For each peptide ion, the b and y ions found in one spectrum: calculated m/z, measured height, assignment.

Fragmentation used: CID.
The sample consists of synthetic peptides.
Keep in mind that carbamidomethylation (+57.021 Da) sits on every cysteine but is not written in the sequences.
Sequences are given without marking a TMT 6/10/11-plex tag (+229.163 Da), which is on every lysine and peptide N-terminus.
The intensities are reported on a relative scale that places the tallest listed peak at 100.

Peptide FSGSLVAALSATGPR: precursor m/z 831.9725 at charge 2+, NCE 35
272.1717 2 y2
329.1932 6 y3
377.2386 39 b1
430.2408 7 y4
464.2707 25 b2
501.2780 9 y5
521.2921 19 b3
528.3140 1 y11^2
588.3100 25 y6
608.3242 53 b4
701.3940 28 y7
721.4082 93 b5
772.4312 44 y8
820.4766 58 b6
843.4683 78 y9
891.5137 57 b7
942.5367 71 y10
962.5508 63 b8
1055.6207 32 y11
1075.6349 36 b9
1142.6528 24 y12
1162.6670 17 b10
1199.6743 51 y13
1233.7041 4 b11
1286.7063 100 y14
1334.7517 11 b12
1391.7732 4 b13
1488.8259 9 b14

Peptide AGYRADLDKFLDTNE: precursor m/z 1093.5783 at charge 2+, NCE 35
677.3932 3 b4
724.9167 3 b9^2
748.4304 1 b5
798.4509 7 b10^2
833.4359 4 y12^2
854.9930 10 b11^2
863.4573 30 b6
912.5065 100 b12^2
914.9676 2 y13^2
963.0303 3 b13^2
976.5413 4 b7
1020.0518 13 b14^2
1210.6154 1 y8
1323.6993 11 y9
1438.7263 1 y10

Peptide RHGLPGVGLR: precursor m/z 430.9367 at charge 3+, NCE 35
175.1190 23 y1
193.6393 4 b1^2
262.1688 5 b2^2
288.2030 2 y2
290.6795 23 b3^2
299.6872 74 y6^2
345.2245 16 y3
347.2215 34 b4^2
356.2292 2 y7^2
384.7400 2 y8^2
386.2713 16 b1
395.7479 9 b5^2
424.2586 10 b6^2
444.2929 13 y4
453.2694 12 y9^2
473.7928 19 b7^2
501.3144 49 y5
502.3036 89 b8^2
523.3303 2 b2
558.8456 49 b9^2
580.3517 6 b3
598.3671 100 y6
693.4357 14 b4
711.4512 3 y7
768.4727 10 y8
905.5316 4 y9
1003.5999 3 b8

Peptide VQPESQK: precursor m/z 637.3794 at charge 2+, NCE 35
329.2386 35 b1
376.2757 24 y1
409.2345 3 y5^2
457.2972 73 b2
473.2638 2 y6^2
504.3343 10 y2
554.3500 1 b3
591.3663 35 y3
683.3926 19 b4
720.4089 5 y4
770.4246 4 b5
817.4617 100 y5
898.4832 9 b6
945.5203 27 y6

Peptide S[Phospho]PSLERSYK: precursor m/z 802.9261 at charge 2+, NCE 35
376.2757 67 y1
391.7397 2 y4^2
397.1686 37 b1
512.8030 3 y6^2
539.3391 16 y2
604.8455 86 y8^2
615.2919 8 b8^2
626.3711 17 y3
694.3374 3 b4
782.4722 37 y4
823.3800 18 b5
911.5148 25 y5
979.4811 6 b6
1024.5989 14 y6
1066.5132 6 b7
1111.6309 1 y7
1208.6836 100 y8
1229.5765 28 b8

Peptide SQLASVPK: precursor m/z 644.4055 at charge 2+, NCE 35
317.2022 6 b1
376.2757 9 y1
445.2608 14 b2
473.3285 100 y2
558.3448 21 b3
572.3969 9 y3
629.3820 24 b4
659.4290 13 y4
716.4140 21 b5
730.4661 20 y5
815.4824 32 b6
843.5501 8 y6
971.6087 5 y7

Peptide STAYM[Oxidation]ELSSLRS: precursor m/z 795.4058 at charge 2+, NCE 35
262.1510 4 y2
317.2022 14 b1
375.2350 8 y3
418.2499 21 b2
462.2671 16 y4
489.2870 46 b3
549.2991 18 y5
652.3503 45 b4
662.3832 100 y6
742.8845 84 b11^2
799.3857 3 b5
928.4283 70 b6
938.4612 11 y8
1041.5125 33 b7
1101.5245 21 y9
1128.5444 18 b8
1172.5616 13 y10
1215.5764 9 b9
1273.6093 21 y11
1328.6605 4 b10

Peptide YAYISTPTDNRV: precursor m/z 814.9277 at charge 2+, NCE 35
388.2303 84 y3
393.2336 24 b1
464.2707 34 b2
503.2572 3 y4
627.3340 63 b3
701.3577 27 y6
740.4180 53 b4
756.3882 39 b11^2
802.4053 7 y7
827.4501 20 b5
889.4374 43 y8
928.4977 34 b6
1002.5214 33 y9
1126.5981 5 b8
1165.5848 30 y10
1236.6219 30 y11
1241.6251 100 b9
1355.6681 3 b10

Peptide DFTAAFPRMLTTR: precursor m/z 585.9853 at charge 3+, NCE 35
175.1190 11 y1
245.6528 2 y4^2
276.1666 3 y2
345.1971 20 b1
377.2143 10 y3
437.7500 20 y7^2
490.2984 21 y4
492.2656 8 b2
511.2842 20 y8^2
546.8028 13 y9^2
568.3085 48 b8^2
593.3132 11 b3
621.3389 30 y5
632.8452 15 y11^2
633.8287 10 b9^2
664.3503 44 b4
690.3708 25 b10^2
706.3794 100 y12^2
735.3875 97 b5
740.8947 43 b11^2
777.4399 38 y6
791.4185 85 b12^2
874.4927 3 y7
882.4559 33 b6

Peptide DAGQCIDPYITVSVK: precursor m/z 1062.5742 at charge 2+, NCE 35
345.1971 4 b1
376.2757 7 y1
416.2343 1 b2
473.2557 3 b3
475.3441 4 y2
562.3762 12 y3
601.3143 5 b4
661.4446 4 y4
761.3450 8 b5
762.4922 13 y5
874.4290 9 b6
875.5764 5 y6
890.4792 1 y14^2
989.4559 100 b7
1038.6396 2 y7
1135.6924 84 y8
1249.5720 6 b9
1250.7194 12 y9
1362.6561 8 b10
1363.8035 7 y10
1463.7039 2 b11
1523.8341 4 y11
1562.7722 4 b12
1649.8042 2 b13
1708.9142 2 y13
1748.8727 2 b14
1779.9513 4 y14